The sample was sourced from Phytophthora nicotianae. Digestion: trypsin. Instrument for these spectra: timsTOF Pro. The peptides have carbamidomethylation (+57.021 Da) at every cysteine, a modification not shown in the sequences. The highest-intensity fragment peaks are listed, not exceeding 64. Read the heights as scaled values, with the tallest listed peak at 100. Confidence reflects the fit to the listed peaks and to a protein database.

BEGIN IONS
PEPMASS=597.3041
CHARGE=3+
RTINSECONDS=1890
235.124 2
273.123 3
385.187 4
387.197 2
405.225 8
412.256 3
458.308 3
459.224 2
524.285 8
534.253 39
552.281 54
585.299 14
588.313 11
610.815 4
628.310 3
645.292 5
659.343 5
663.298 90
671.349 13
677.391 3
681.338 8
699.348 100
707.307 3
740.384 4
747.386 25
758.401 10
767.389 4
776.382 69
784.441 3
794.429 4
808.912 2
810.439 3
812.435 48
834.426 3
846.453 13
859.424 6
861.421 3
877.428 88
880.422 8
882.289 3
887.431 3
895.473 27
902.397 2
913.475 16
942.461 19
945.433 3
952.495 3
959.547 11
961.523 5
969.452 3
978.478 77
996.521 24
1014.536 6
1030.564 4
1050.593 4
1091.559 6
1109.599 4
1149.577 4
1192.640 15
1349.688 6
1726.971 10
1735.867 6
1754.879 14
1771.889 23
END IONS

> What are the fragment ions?
| m/z | ion |
|---|---|
| 387.197 | y3-H2O |
| 524.285 | a5 |
| 534.253 | y4 |
| 552.281 | b5 |
| 610.815 | y10-H2O^2 |
| 645.292 | y5-H2O |
| 663.298 | y5 |
| 671.349 | a6 |
| 681.338 | b6-H2O |
| 699.348 | b6 |
| 776.382 | y6 |
| 784.441 | a7 |
| 794.429 | b7-H2O |
| 812.435 | b7 |
| 859.424 | y7-H2O |
| 877.428 | y7 |
| 895.473 | b8-H2O |
| 913.475 | b8 |
| 978.478 | y8 |
| 996.521 | b9-H2O |
| 1014.536 | b9 |
| 1091.559 | y9 |
| 1109.599 | b10-H2O |

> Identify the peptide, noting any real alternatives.
HATELFLTTLEETER 99%

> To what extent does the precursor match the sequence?
Calculation gives m/z 597.3037, hence an error of +0.6 ppm.

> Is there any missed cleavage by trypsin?
No, none.

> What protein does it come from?
Flagella associated protein (L917_16368, W2KEQ9), residues 289 to 303; number of other genes with the same peptide: 3.